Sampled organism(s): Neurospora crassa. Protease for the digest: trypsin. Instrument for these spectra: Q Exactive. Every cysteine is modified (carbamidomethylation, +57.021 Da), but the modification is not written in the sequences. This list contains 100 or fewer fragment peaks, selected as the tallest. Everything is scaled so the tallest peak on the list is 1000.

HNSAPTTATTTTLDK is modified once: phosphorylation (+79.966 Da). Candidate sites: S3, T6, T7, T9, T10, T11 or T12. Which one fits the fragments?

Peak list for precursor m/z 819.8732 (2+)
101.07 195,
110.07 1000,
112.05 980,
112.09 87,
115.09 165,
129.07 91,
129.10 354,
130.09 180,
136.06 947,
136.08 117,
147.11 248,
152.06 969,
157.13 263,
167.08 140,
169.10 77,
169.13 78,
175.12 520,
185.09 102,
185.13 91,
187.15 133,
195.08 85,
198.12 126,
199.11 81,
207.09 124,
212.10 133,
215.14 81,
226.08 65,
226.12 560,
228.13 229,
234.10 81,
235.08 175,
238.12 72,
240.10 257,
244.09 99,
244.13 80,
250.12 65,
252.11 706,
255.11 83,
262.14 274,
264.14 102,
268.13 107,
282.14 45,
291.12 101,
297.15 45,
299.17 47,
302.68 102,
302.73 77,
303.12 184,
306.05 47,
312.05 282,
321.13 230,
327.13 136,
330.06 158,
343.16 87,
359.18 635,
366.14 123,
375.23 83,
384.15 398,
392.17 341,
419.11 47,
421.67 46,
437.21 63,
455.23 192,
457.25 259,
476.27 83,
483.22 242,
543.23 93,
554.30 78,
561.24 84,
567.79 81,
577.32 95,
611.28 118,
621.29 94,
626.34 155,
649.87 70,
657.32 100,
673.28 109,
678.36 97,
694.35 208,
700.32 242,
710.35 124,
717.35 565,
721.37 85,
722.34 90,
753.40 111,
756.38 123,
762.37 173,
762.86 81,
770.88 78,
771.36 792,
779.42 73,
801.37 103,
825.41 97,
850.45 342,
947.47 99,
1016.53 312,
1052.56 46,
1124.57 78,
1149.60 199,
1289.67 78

Position of the modification: S3. Written out: HNS(+79.97)APTTATTTTLDK. When tested against b3 at 419.11, y10 at 1052.56 and y11 at 1149.60, the placement at S3 holds and the placement at T6 does not. b3 at 419.11, y10 at 1052.56 and y11 at 1149.60 will fit S3 but will not fit T7. There is a fit between y7 at 779.42, y8 at 850.45 and y11 at 1149.60 and S3, and none between y7 at 779.42, y8 at 850.45 and y11 at 1149.60 and T9.

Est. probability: 0.99
What each peak is: 110.07 imm. H; 129.10 y1-H2O; 130.09 y1-NH3; 147.11 y1; 234.10 b2-H2O; 235.08 b2-NH3; 244.13 y2-H2O; 252.11 b2; 262.14 y2; 321.13 b3-H3PO4; 375.23 y3; 392.17 b4-H3PO4; 419.11 b3; 421.67 b8-H2O++; 476.27 y4; 577.32 y5; 678.36 y6; 770.88 precursor-H3PO4++; 779.42 y7; 850.45 y8; 1052.56 y10; 1149.60 y11; 1289.67 y13-H3PO4